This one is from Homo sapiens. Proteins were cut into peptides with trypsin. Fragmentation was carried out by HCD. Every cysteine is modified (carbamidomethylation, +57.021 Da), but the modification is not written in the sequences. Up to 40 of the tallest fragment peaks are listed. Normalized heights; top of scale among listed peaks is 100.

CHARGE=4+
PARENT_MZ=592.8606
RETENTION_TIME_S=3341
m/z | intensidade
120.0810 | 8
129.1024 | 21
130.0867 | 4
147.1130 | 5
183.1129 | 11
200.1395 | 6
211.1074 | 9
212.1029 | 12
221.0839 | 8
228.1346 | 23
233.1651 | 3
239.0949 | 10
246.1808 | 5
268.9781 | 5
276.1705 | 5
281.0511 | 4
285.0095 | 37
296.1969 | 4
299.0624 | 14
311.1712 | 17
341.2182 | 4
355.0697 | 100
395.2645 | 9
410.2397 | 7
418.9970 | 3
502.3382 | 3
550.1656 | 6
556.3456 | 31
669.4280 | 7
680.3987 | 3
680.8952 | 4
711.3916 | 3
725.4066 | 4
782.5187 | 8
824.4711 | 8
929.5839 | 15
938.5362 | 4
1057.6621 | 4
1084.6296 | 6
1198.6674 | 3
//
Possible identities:
- LNLVQRNVNIFKFIIPNVVK	0.90
Mods: none; Molecular formula: C112H186N30O26; Precursor mass error: -0.9 ppm; Share of listed intensity explained: 39%; Cleavages seen: 8 of 19; Protein match: L-lactate dehydrogenase A chain (LDHA, P00338); Protein positions: 107-126; Residues whose order the peaks leave open: L1-N2, V4-K12, P16-V18
Annotated peaks: 120.0810 immonium F; 129.1024 y1-H2O; 130.0867 y1-NH3; 147.1130 y1; 200.1395 a2; 211.1074 b2-NH3; 228.1346 b2; 246.1808 y2; 311.1712 int PNV; 341.2182 b3; 410.2397 int PNVV; 502.3382 int KFII; 556.3456 y5; 669.4280 y6; 782.5187 y7; 929.5839 y8